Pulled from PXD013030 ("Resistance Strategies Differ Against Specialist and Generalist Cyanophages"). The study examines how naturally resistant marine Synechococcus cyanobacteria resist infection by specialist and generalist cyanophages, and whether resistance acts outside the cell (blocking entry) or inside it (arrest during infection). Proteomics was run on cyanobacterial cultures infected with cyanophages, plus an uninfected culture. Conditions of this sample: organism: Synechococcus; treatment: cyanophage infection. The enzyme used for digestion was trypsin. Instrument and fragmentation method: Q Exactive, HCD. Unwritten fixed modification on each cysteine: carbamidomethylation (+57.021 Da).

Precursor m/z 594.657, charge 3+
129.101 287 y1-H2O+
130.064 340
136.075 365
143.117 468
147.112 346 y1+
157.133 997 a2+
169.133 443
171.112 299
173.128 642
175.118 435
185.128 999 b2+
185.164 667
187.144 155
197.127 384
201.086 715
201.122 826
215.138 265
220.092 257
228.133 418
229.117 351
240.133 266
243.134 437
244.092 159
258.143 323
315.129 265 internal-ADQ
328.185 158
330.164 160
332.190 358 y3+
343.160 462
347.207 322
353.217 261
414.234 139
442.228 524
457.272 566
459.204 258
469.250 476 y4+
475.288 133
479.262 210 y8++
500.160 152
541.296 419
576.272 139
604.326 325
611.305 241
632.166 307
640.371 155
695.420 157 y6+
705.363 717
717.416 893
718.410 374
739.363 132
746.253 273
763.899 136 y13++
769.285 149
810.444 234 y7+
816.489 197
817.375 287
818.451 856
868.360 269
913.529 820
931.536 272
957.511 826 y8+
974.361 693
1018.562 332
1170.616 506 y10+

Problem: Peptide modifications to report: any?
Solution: No, none to report.

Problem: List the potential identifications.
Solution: {"IAADQLNVFDLLHANK": "high"}

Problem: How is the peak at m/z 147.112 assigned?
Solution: The annotation at m/z 147.112 is y1+, which stands for the last residue (K), charge 1+.

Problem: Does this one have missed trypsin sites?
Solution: No missed cleavages.